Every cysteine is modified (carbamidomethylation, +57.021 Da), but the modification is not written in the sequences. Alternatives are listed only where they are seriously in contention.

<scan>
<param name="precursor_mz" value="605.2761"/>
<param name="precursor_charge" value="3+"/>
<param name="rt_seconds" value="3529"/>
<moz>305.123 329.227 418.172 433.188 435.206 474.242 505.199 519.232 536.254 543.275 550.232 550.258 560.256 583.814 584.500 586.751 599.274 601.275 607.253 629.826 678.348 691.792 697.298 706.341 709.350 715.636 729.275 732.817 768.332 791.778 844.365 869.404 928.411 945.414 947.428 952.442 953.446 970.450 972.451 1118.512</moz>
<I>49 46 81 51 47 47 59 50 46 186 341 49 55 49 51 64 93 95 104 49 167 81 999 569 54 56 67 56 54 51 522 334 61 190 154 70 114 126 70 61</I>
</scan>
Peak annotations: y3 +QCK (435.21); y4 +D (550.23); y5 +F (697.30); y6 +F (844.37); y7 +T (945.41); b5 (543.28); b6 +Y (706.34); b7 +Y (869.40); b8 +T (970.45); y3-17 (418.17); y10-18^2 (691.79); b8-18 (952.44); b9-18^2 (550.26); a6 (678.35); precursor-18^3 (599.27)
What it could be:
  KIGDEYYTFFDQCK: 99%
PTMs: only the fixed ones | Formula: C83H116N18O26S | Monoisotopic mass: 1812.8029 Da | Mass error: +2.0 ppm | Backbone bonds with an ion: 7 of 13 | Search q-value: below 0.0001 | Precursor neutral mass: 1812.806 Da

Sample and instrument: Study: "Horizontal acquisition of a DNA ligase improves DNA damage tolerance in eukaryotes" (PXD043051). The sample comes from Adineta vaga. The protease here was trypsin. Note that the instrument was timsTOF Pro.